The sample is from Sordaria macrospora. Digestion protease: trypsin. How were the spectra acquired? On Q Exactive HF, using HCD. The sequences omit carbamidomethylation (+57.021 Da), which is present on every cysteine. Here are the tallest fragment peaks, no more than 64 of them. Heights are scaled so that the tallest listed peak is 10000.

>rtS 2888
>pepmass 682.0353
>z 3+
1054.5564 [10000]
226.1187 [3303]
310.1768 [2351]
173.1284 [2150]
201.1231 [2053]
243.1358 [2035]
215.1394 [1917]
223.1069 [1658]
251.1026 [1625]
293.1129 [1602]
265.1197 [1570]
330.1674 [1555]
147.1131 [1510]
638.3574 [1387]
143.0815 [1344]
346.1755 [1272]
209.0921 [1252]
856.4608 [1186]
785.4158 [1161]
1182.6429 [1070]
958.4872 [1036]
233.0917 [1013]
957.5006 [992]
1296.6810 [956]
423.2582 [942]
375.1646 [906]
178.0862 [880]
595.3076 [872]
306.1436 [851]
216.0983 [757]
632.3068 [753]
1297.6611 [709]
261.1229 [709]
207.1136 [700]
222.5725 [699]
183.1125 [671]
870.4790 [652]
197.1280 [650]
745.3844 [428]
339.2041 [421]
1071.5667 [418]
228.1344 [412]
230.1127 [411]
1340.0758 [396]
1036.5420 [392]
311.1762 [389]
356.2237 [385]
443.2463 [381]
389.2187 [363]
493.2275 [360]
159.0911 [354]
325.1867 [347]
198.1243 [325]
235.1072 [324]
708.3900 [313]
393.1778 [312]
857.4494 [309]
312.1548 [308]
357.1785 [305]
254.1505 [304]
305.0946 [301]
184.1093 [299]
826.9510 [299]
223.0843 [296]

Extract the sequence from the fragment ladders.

Precursor (3+) at m/z 682.0353: neutral mass 2043.084 Da.

In the y series, reading runs from the C-terminus and begins at water plus a proton (19.018):
y1 147.1131: +128.0953 = K
y2 310.1768: +163.0637 = Y
y3 423.2582: +113.0814 = L/I
y5 638.3574: +215.0992 = possibly N + T, or Q + S (order not shown)
y6 785.4158: +147.0584 = F
y7 856.4608: +71.0450 = A
y8 957.5006: +101.0398 = T
y9 1054.5564: +97.0558 = P
y10 1182.6429: +128.0865 = K
y11 1296.6810: +114.0381 = N
MH+ exceeds the last y ion by 747.41, corresponding to a gap (residues unknown)

b ladder from the N-terminus, baseline proton = 1.007:
b2 143.0815: +142.0742 = a mass that would fit A + A
b3 306.1436: +163.0621 = Y
b4 393.1778: +87.0342 = S

b 393.1778 plus y 1296.6810 differs from the neutral mass plus two protons by 355.24 = a gap (residues unknown)

Result: [gap 142.0742]YS[gap 355.24]NKPTAF[gap 215.0992]LYK, incomplete where a mass is shown. Read L as L or I.

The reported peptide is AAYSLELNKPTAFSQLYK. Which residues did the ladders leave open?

- AA: calculated 142.074, observed 142.0742
- LEL: calculated 355.211, observed 355.24
- SQ: calculated 215.091, observed 215.0992
Calculated mass 2043.068 Da; observed 2043.084 Da.

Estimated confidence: 99%
Assignments: 147.1131 y1, 310.1768 y2, 423.2582 y3, 638.3574 y5, 785.4158 y6, 856.4608 y7, 957.5006 y8, 1054.5564 y9, 1182.6429 y10, 1296.6810 y11, 143.0815 b2, 306.1436 b3, 393.1778 b4, 1036.5420 y9-H2O, 375.1646 b4-H2O, 312.1548 internal SLE-H2O, 330.1674 internal SLE, 357.1785 internal ELN, 443.2463 internal SLEL, 493.2275 internal YSLE, 632.3068 internal PTAFSQ